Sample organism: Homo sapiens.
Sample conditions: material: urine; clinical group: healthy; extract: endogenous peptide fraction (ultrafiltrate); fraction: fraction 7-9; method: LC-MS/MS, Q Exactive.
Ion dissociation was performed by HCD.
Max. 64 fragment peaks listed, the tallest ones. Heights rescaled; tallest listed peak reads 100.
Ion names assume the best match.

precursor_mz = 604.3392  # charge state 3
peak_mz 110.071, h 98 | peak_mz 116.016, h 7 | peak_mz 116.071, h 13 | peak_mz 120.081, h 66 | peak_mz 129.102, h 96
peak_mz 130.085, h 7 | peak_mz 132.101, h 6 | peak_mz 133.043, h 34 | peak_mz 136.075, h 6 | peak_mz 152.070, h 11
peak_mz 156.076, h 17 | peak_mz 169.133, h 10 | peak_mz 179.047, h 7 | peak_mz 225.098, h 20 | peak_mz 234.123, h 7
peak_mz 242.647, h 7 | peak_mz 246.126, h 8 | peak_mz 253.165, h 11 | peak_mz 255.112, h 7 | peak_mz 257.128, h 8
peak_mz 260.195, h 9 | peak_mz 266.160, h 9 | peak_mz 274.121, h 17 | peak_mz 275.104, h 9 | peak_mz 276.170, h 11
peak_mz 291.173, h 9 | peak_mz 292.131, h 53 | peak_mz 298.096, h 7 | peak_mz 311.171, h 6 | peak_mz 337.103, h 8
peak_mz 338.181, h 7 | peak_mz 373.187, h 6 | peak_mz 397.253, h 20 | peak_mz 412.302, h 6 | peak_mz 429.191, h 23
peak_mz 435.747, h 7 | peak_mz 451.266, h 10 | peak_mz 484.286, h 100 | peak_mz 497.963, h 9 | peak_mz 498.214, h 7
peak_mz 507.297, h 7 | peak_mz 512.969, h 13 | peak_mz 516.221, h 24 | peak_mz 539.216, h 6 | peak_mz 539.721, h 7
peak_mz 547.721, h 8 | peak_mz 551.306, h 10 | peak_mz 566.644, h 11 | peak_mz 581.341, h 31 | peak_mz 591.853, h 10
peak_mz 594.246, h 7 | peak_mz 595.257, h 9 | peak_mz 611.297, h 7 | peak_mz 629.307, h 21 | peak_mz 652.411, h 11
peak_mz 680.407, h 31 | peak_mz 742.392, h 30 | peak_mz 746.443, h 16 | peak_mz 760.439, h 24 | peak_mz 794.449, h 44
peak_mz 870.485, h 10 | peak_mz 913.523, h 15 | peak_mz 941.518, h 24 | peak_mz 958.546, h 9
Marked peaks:
| m/z | ion |
|---|---|
| 110.071 | imm(H) |
| 120.081 | imm(F) |
| 132.101 | y1+ |
| 133.043 | imm(C(cam)) |
| 225.098 | internal SH |
| 242.647 | b4++ |
| 253.165 | b2-NH3+ |
| 274.121 | y2-H2O+ |
| 276.170 | internal FK |
| 291.173 | b5++ |
| 292.131 | y2+ |
| 298.096 | internal HC(cam) |
| 311.171 | internal PVN |
| 338.181 | internal LSH |
| 429.191 | y3+ |
| 435.747 | y7++ |
| 451.266 | internal LLSH |
| 484.286 | b4+ |
| 498.214 | y4-H2O+ |
| 516.221 | y4+ |
| 566.644 | y14+++ |
| 581.341 | b5+ |
| 591.853 | b10++ |
| 611.297 | y5-H2O+ |
| 629.307 | y5+ |
| 652.411 | a6+ |
| 680.407 | b6+ |
| 742.392 | y6+ |
| 760.439 | b13++ |
| 794.449 | b7+ |
| 870.485 | y7+ |
| 913.523 | a8+ |
| 941.518 | b8+ |
Match: LRVDPVNFKLLSHC(cam)L
Confidence: 0.99
Modifications: carbamidomethylation on C14 | Molecular formula: C82H135N23O21S | Monoisotopic mass: 1809.9924 Da | Explained intensity: 68% | Neutral mass: 1809.996 Da | Residues whose order the peaks leave open: R2-D4